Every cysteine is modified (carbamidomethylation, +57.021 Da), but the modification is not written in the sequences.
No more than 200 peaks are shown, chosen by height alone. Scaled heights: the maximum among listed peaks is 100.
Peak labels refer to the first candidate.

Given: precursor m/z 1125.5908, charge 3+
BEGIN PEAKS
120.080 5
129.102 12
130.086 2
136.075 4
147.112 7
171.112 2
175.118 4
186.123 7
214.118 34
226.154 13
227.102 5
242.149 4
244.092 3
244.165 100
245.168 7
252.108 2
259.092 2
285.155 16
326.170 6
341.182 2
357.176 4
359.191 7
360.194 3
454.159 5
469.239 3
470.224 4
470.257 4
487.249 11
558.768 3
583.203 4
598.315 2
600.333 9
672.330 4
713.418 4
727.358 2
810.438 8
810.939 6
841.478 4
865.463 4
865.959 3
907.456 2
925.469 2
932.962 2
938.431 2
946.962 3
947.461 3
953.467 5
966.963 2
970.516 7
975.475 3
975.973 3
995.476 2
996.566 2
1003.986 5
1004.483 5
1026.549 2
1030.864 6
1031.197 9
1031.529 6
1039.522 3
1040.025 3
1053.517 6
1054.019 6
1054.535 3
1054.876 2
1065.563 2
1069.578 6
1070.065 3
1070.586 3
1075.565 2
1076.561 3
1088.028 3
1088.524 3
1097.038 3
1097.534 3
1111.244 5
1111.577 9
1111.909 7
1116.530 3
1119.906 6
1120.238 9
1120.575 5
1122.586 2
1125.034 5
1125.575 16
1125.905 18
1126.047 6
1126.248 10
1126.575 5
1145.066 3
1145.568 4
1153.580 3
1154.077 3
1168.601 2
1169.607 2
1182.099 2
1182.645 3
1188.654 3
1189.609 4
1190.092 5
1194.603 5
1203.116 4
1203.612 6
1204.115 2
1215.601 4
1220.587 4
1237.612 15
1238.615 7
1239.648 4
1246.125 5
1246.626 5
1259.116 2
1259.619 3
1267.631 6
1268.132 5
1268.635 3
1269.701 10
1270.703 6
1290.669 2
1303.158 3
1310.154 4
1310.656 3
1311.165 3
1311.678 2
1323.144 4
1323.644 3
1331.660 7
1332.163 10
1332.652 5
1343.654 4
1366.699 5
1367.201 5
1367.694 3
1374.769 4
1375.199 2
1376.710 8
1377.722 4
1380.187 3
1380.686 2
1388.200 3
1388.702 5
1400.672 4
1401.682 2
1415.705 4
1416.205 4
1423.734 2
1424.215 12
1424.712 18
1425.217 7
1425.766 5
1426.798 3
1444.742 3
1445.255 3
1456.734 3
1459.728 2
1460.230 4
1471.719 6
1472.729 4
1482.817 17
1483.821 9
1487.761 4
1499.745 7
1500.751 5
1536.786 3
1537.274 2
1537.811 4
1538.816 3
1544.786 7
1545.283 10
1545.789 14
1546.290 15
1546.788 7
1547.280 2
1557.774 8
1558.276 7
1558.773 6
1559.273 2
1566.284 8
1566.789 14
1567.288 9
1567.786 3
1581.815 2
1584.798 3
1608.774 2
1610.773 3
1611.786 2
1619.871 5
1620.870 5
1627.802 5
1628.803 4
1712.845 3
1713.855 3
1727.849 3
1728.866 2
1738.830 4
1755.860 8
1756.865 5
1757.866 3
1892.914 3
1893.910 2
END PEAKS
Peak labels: y1 +K at 147.112; y2 +P at 244.165; y3 +D at 359.191; y4 +Q at 487.249; y5 +L at 600.333; y6 +L at 713.418; y7 +Q at 841.478; y8 +E at 970.516; y9 +V at 1069.578; y11 +SL at 1269.701; y14 +GGV at 1482.817; y15 +H at 1619.871; y15^2+ at 810.438; y28^3+ at 1030.864; b2 +[+43.0058]-GL at 214.118; b3 +A at 285.155; b10 at 1065.563; b11 +G at 1122.586; b12 +D at 1237.612; b13 +Y at 1400.672; b14 +V at 1499.745; b15 +Q at 1627.802; b16 +Q at 1755.860; b17 +H at 1892.914; b17^2+ at 946.962; b18^2+ +G at 975.475; b19^2+ +G at 1003.986; b20^2+ +V at 1053.517; b21^2+ +S at 1097.038; b22^2+ +L at 1153.580; b23^2+ +V at 1203.116; b24^2+ +E at 1267.631; b25^2+ +Q at 1331.660; b26^2+ +L at 1388.200; b27^2+ +L at 1444.742; b29^2+ +QD at 1566.284; y1-H2O at 129.102; y1-NH3 at 130.086; y2-H2O at 226.154; y3-H2O at 341.182; y4-H2O at 469.239; y4-NH3 at 470.224; y16-H2O^2+ at 865.463; y26-H2O^2+ at 1423.734; y28-H2O^2+ at 1536.786; b12-NH3 at 1220.587; b15-NH3 at 1610.773; b16-NH3 at 1738.830; b18-NH3^2+ at 966.963; b19-NH3^2+ at 995.476; b21-H2O^2+ at 1088.028; b22-NH3^2+ at 1145.066; b23-NH3^2+ at 1194.603; b24-NH3^2+ at 1259.116; b25-NH3^2+ at 1323.144; b29-NH3^2+ at 1557.774; a2 at 186.123; precursor-NH3^3+ at 1119.906; precursor^3+ at 1125.575; internal-VA at 171.112; internal-PE at 227.102; internal-QL at 242.149; internal-QD at 244.092; internal-HGG at 252.108; internal-PEV at 326.170; internal-VEQ at 357.176; internal-LVEQ at 470.257; Y immonium at 136.075; y2 M+1 at 245.168; y3 M+1 at 360.194; y15^2+ M+1 at 810.939; y16-H2O^2+ M+1 at 865.959; b17^2+ M+1 at 947.461; b18^2+ M+1 at 975.973; b19^2+ M+1 at 1004.483; y28^3+ M+1 at 1031.197; y28^3+ M+2 at 1031.529; b20^2+ M+1 at 1054.019; y9 M+1 at 1070.586; b21-H2O^2+ M+1 at 1088.524; b21^2+ M+1 at 1097.534; precursor-NH3^3+ M+1 at 1120.238; precursor-NH3^3+ M+2 at 1120.575; precursor^3+ M+1 at 1125.905; precursor^3+ M+2 at 1126.248; precursor^3+ M+3 at 1126.575; b22-NH3^2+ M+1 at 1145.568; b22^2+ M+1 at 1154.077; b23^2+ M+1 at 1203.612; b23^2+ M+2 at 1204.115; b12 M+1 at 1238.615; b24-NH3^2+ M+1 at 1259.619; b24^2+ M+1 at 1268.132; b24^2+ M+2 at 1268.635; y11 M+1 at 1270.703; b25-NH3^2+ M+1 at 1323.644; b25^2+ M+1 at 1332.163; b26^2+ M+1 at 1388.702; b13 M+1 at 1401.682; b27^2+ M+1 at 1445.255; y14 M+1 at 1483.821; b14 M+1 at 1500.751; b29-NH3^2+ M+1 at 1558.276; b29-NH3^2+ M+2 at 1558.773; b29-NH3^2+ M+3 at 1559.273; b29^2+ M+1 at 1566.789; b29^2+ M+2 at 1567.288; b29^2+ M+3 at 1567.786; b15-NH3 M+1 at 1611.786; y15 M+1 at 1620.870; b15 M+1 at 1628.803; b16 M+1 at 1756.865; b16 M+2 at 1757.866; b17 M+1 at 1893.910
Peptide: [+43.0058]-GLAPEVADRIGDYVQQHGGVSLVEQLLQDPK, near certain
Mods: carbamylation on the N-terminus
Chemical formula: C147H236N42O49
Monoisotopic mass: 3373.7266 Da
Intensity explained: 67%
Protein match: Histidine--tRNA ligase, cytoplasmic (HARS1, P12081)
Location: 258-288
Organism: Homo sapiens
Stretches of unproven order: G1-L2, P4-I10

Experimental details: Species sampled: Homo sapiens. Peptides were generated by digestion with trypsin. How were the ions fragmented? By HCD.